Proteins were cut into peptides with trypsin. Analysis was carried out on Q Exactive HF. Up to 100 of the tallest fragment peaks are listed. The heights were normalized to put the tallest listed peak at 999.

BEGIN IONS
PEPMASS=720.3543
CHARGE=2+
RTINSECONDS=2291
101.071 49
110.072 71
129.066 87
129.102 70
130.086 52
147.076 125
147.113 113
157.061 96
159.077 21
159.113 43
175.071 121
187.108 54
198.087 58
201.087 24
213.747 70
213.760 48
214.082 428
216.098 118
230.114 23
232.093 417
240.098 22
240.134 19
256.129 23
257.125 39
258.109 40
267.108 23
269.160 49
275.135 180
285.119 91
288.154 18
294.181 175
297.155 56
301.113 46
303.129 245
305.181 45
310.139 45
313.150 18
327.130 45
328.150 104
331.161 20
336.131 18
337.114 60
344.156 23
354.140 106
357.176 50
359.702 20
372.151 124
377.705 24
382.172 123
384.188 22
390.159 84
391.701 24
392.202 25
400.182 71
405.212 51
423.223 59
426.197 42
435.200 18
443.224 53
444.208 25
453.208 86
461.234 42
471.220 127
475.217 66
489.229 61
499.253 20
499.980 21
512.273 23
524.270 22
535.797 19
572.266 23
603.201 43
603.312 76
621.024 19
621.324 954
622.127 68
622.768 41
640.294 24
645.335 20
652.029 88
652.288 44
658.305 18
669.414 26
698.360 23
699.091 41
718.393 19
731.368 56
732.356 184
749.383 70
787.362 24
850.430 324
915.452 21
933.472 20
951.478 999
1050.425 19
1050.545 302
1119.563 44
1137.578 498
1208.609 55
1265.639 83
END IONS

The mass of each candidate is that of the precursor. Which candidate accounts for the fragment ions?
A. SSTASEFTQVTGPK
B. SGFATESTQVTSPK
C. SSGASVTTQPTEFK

Which one? C, SSGASVTTQPTEFK. b and y ions matched: 3 for A, 1 for B and 17 for C.

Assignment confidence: 99%
Ions assigned: 101.071 immonium Q, 129.066 internal-GA, 129.102 y1-H2O, 130.086 y1-NH3, 147.076 a2, 147.113 y1, 157.061 b2-H2O, 159.077 internal-AS, 159.113 internal-SV-CO, 175.071 b2, 187.108 internal-SV, 198.087 internal-SGA-H2O, 214.082 b3-H2O, 216.098 internal-SGA, 230.114 internal-TQ, 232.093 b3, 275.135 a4, 285.119 b4-H2O, 288.154 internal-SVT, 294.181 y2, 303.129 b4, 310.139 internal-PTE-H2O, 313.150 internal-TTQ-H2O, 328.150 internal-PTE, 331.161 internal-TTQ, 372.151 b5-H2O, 390.159 b5, 405.212 y3-H2O, 423.223 y3, 461.234 a6, 471.220 b6-H2O, 475.217 internal-PTEF, 489.229 b6, 524.270 y4, 572.266 b7-H2O, 603.312 y5-H2O, 621.324 y5, 731.368 y6-H2O, 732.356 y6-NH3, 749.383 y6, 850.430 y7, 933.472 y8-H2O, 951.478 y8, 1050.545 y9, 1119.563 y10-H2O, 1137.578 y10, 1208.609 y11, 1265.639 y12